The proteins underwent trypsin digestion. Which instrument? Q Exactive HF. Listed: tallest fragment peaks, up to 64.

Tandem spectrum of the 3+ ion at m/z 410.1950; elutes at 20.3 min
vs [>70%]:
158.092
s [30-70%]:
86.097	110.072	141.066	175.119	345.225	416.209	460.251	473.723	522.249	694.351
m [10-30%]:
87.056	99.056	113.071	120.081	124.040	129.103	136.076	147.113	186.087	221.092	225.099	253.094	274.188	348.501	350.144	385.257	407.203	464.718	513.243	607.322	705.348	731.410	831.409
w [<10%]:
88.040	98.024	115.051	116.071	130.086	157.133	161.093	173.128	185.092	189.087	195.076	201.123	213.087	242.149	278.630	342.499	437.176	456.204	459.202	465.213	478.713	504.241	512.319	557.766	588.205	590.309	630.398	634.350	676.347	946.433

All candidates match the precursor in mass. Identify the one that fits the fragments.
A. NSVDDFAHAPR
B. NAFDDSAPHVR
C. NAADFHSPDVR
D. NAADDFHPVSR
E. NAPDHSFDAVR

E fits best.

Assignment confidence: very high, 99%
Peak identities: a1+ 87.056, immonium D 88.040, immonium H 110.072, immonium F 120.081, a2+ 158.092, y1+ 175.119, internal PD-CO 185.092, b2+ 186.087, internal PD 213.087, internal HS 225.099, internal DH 253.094, y2+ 274.188, y3+ 345.225, y9+++ 348.501, internal PDH 350.144, y7-H2O++ 407.203, y7++ 416.209, internal PDHS 437.176, y4+ 460.251, y8-H2O++ 464.718, y8-NH3++ 465.213, y8++ 473.723, y9-H2O++ 513.243, y9++ 522.249, y10++ 557.766, y5+ 607.322, y6-H2O+ 676.347, y6+ 694.351, y7+ 831.409, y8+ 946.433